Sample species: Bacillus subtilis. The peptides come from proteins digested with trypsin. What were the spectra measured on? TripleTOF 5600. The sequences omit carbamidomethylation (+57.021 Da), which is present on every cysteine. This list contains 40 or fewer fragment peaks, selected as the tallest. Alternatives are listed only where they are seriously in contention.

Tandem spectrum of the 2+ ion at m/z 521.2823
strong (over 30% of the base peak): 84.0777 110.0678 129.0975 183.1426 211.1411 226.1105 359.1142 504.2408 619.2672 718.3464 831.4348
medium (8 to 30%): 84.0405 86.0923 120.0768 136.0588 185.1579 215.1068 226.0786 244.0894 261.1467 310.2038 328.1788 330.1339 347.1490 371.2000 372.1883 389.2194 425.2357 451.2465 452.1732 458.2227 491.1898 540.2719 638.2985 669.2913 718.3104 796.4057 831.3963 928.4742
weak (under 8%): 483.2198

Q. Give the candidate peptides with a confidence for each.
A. LPLVDDQNK (very strong, 99%)

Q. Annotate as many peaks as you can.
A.
211.1411 b2
372.1883 y3-NH3
389.2194 y3
504.2408 y4
619.2672 y5
718.3464 y6
831.4348 y7
928.4742 y8

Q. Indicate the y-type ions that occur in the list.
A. y3, y4, y5, y6, y7 and y8.

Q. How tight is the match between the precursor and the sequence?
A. Calculated m/z: 521.2824; error: -0.2 ppm.

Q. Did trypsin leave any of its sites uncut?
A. There are none.

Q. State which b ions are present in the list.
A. b2.